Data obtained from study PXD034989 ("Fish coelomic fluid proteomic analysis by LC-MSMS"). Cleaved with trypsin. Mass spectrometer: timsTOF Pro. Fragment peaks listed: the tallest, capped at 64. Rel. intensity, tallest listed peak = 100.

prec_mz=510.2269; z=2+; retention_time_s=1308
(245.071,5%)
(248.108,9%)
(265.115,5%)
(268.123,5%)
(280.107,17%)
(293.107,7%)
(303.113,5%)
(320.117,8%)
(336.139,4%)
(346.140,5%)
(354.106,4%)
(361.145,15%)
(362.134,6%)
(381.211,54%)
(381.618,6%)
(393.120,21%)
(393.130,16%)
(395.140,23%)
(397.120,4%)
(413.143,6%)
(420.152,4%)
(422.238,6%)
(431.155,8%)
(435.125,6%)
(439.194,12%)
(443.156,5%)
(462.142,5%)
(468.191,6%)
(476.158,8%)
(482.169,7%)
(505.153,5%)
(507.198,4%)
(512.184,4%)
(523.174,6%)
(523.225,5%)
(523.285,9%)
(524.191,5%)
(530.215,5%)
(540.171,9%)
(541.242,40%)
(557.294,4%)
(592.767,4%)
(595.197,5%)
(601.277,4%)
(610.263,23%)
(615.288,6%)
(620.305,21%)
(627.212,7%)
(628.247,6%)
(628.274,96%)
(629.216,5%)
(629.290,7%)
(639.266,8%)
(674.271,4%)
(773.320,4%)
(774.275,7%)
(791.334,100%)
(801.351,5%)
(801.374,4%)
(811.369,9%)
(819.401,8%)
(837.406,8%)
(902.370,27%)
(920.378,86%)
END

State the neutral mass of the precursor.
Using (m/z − 1.00728) × 2, the mass is 1018.439 Da.

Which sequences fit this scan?
VEYSC[+57.0215]FSK, firm, 99%

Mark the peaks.
381.211,y3
541.242,y4
628.274,y5
791.334,y6
920.378,y7
610.263,y5-H2O
773.320,y6-H2O
902.370,y7-H2O
482.169,SC[+57.0215]FS internal
540.171,EYSC[+57.0215] internal

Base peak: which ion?
At m/z 791.334 the ion is y6, which denotes the last 6 residues (YSCFSK), charge 1+.

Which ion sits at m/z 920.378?
The signal at m/z 920.378 is annotated y7: the last 7 residues (EYSCFSK), charge 1+.